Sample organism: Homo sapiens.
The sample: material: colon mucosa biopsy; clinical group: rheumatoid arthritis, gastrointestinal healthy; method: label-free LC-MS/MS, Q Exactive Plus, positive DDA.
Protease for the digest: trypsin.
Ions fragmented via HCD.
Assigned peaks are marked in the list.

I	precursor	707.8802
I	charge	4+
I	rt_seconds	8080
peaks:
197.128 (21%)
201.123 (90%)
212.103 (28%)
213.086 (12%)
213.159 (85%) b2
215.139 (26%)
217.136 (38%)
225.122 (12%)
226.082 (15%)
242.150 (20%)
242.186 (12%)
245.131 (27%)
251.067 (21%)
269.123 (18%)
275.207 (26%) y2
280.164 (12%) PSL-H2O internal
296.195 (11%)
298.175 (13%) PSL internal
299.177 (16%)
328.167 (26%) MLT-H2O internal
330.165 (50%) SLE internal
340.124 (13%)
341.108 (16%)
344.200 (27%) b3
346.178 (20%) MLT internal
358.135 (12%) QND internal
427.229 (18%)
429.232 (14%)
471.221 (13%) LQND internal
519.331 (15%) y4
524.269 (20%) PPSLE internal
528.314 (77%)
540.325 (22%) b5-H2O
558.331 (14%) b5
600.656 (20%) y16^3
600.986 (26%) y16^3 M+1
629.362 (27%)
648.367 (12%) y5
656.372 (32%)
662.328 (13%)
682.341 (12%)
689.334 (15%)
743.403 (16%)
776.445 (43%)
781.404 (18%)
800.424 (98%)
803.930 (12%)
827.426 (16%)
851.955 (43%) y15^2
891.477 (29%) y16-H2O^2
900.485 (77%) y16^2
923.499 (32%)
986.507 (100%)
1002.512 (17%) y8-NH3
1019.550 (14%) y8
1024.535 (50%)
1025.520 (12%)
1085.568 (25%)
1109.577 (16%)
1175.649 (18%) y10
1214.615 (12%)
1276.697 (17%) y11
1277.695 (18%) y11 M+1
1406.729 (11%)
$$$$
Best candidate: VLMLTLQNDPPSLETGVQDKEMLKK isolated at M+1, fairly confident, 90%
Modifications: none
Molecular formula: C123H211N31O40S2
Matched intensity: 38%
Bonds covered: 11 of 24
Source protein: Serine/threonine-protein kinase OSR1 (OXSR1, O95747)
Protein's organism: Homo sapiens
Precursor neutral mass: 2827.492 Da (M+1 peak)